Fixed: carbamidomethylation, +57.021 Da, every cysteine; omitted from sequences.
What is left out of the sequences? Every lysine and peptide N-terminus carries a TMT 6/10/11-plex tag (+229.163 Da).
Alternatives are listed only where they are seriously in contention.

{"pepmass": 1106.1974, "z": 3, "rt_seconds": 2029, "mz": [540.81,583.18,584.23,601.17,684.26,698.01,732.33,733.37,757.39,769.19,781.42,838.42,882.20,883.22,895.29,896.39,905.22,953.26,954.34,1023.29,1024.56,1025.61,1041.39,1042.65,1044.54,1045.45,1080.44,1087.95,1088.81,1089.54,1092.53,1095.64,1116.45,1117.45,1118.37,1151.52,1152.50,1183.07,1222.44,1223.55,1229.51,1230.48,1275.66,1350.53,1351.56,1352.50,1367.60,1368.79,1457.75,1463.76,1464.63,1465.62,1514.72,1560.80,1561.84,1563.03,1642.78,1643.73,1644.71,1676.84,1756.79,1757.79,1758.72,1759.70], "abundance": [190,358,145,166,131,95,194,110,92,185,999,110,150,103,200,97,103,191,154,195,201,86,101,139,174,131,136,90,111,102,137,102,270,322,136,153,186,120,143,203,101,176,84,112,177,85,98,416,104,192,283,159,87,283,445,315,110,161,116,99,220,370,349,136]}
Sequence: EIEMYQGAAQYENPPHIYALADNMYR
Estimated confidence: 99%
Calculated monoisotopic mass: 3315.5532 Da | Error: +5.2 ppm | Intensity explained: 36% | Cleavages seen: 18 of 25 | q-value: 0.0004 | From protein: Unconventional myosin-Ie (MYO1E, Q12965) | Residues: 72-97
Peaks accounted for: 583.18 [y4]; 698.01 [y5 +D]; 769.19 [y6 +A]; 882.20 [y7 +L]; 953.26 [y8 +A]; 1116.45 [y9 +Y]; 1229.51 [y10 +I]; 1463.76 [y12 +PH]; 1560.80 [y13 +P]; 601.17 [b3 +EIE]; 732.33 [b4 +M]; 895.29 [b5 +Y]; 1023.29 [b6 +Q]; 1080.44 [b7 +G]; 1151.52 [b8 +A]; 1222.44 [b9 +A]; 1350.53 [b10 +Q]; 1642.78 [b12 +YE]; 1756.79 [b13 +N]; 1044.54 [b16^2 +PPH]; 1367.60 [b22^2]; 584.23 [y4 13C]; 733.37 [b4 13C]; 883.22 [y7 13C]; 896.39 [b5 13C]

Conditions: Sample origin: Homo sapiens. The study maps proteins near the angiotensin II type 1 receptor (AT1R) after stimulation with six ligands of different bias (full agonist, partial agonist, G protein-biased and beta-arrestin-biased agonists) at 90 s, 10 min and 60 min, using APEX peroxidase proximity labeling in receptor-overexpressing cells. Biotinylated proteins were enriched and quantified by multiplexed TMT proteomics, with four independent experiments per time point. The sample: material: cells (streptavidin-enriched proximity-labeled proteins); genotype: doxycycline-inducible AT1R-APEX overexpression; extract: biotin-streptavidin enrichment; method: TMT multiplexed labeling, Orbitrap. The digesting enzyme was trypsin. Fragmentation was carried out by CID. The fragment scans are low resolution (about ±0.5 m/z).